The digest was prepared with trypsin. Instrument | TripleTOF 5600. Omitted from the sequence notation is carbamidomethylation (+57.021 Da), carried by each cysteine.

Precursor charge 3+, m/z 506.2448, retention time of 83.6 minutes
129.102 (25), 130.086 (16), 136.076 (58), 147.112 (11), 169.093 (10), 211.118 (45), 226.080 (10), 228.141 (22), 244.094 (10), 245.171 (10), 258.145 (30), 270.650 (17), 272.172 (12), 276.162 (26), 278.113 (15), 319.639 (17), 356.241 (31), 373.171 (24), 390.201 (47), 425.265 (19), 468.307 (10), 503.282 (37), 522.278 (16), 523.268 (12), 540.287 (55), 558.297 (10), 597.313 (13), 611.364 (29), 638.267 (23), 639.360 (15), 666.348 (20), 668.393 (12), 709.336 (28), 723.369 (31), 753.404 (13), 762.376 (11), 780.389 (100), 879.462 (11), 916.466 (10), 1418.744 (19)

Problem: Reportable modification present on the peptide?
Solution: Yes: phosphorylation on S4.

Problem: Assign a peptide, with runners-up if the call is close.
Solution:
  ARKS(+79.97)DVGGYLNEK (99%)

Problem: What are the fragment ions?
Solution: 129.102 = y1-H2O | 130.086 = y1-NH3 | 136.076 = immonium Y | 147.112 = y1 | 211.118 = b2-NH3 | 226.080 = internal NE-H2O | 228.141 = b2 | 244.094 = internal NE | 258.145 = y2-H2O | 270.650 = b5-H3PO4^2 | 278.113 = internal GGY | 319.639 = b5^2 | 356.241 = b3 | 373.171 = y3-NH3 | 390.201 = y3 | 425.265 = b4-H3PO4 | 503.282 = y4 | 540.287 = b5-H3PO4 | 638.267 = b5 | 639.360 = b6-H3PO4 | 666.348 = y5 | 723.369 = y6 | 753.404 = b8-H3PO4 | 762.376 = y7-H2O | 780.389 = y7 | 879.462 = y8 | 916.466 = b9-H3PO4

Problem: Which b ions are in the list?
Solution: b2, b3 and b5.

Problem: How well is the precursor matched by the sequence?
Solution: The mass error is +2.8 ppm, as the calculated m/z is 506.2434.